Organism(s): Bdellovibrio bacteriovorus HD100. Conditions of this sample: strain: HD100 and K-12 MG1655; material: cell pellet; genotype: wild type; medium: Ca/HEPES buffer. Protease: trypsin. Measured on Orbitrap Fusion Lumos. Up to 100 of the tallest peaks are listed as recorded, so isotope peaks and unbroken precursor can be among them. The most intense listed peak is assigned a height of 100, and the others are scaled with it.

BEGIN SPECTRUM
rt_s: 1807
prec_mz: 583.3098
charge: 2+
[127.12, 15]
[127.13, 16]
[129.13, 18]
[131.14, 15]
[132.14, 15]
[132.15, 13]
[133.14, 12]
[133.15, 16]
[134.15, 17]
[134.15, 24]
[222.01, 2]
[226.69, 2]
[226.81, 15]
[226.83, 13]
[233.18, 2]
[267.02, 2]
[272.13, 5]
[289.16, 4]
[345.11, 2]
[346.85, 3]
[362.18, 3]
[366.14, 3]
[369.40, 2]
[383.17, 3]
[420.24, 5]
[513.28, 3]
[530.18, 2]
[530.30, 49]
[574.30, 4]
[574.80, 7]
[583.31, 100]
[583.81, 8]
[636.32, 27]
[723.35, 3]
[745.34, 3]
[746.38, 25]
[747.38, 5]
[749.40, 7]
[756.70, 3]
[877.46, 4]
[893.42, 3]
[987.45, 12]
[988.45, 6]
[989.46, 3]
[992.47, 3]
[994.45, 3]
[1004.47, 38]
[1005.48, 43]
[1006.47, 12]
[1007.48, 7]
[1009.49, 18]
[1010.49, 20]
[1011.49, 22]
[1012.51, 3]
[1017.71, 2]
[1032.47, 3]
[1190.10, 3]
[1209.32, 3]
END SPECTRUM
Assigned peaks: 289.16 [y2] | 530.30 [y4] | 746.38 [y6] | 420.24 [b1] | 636.32 [b3] | 749.40 [b4] | 877.46 [b5] | 272.13 [y2-NH3] | 513.28 [y4-NH3] | 574.30 [parent-H2O²⁺] | 574.80 [parent-NH3²⁺] | 583.31 [parent²⁺] | 127.12 [tag reporter] | 127.13 [tag reporter] | 129.13 [tag reporter] | 131.14 [tag reporter] | 132.14 [tag reporter] | 132.15 [tag reporter] | 133.14 [tag reporter] | 133.15 [tag reporter] | 134.15 [tag reporter] | 134.15 [tag reporter] | 583.81 [parent²⁺+i] | 747.38 [y6+i]
Putative peptide: (+304.21)-DTDLQNR
Assignment confidence: probable
Molecular formula: C41[13C]7H81N13[15N]2O18
Calculated monoisotopic mass: 1164.6060 Da
Error: -0.8 ppm
Share of listed intensity explained: 61%
Cleavages seen: 4 of 6
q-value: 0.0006
Residues whose order the peaks leave open: T2-D3, N6-R7